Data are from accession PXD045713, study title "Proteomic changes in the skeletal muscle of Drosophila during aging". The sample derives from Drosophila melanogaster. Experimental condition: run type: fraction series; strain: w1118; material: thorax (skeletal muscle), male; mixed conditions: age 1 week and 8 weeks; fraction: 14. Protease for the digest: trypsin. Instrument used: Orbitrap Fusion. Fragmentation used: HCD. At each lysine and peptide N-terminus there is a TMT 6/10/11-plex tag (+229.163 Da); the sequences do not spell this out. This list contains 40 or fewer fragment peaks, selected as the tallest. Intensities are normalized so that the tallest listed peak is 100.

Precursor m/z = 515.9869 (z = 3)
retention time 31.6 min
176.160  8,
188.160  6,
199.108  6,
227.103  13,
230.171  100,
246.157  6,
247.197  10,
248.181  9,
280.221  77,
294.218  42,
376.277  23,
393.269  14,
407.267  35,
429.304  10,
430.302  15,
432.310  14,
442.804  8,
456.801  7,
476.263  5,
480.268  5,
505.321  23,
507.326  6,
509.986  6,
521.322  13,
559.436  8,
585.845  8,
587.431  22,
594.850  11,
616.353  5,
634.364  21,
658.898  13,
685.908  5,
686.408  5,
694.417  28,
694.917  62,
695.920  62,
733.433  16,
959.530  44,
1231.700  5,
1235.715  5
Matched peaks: y1 = 376.277 | y2 = 505.321 | y3 = 634.364 | y4 = 733.433 | y6 = 959.530 | y6(2+) = 480.268 | b1 = 587.431 | b1(2+) = 294.218 | b3(2+) = 407.267 | b4(2+) = 456.801 | b5(2+) = 521.322 | b6(2+) = 585.845 | y3-H2O = 616.353 | a1 = 559.436 | precursor-H2O(3+) = 509.986 | whole tag = 230.171
Proposed peptide: KPEVEEK
Confidence in the match: almost certain, 99%
Modifications: only the fixed ones
Monoisotopic mass: 1544.9382 Da
Precursor error: +0.4 ppm
Explained intensity: 48%
Backbone bonds with an ion: 5 of 6
Neutral mass: 1544.939 Da
Order not fixed by the main ion series: P2-E3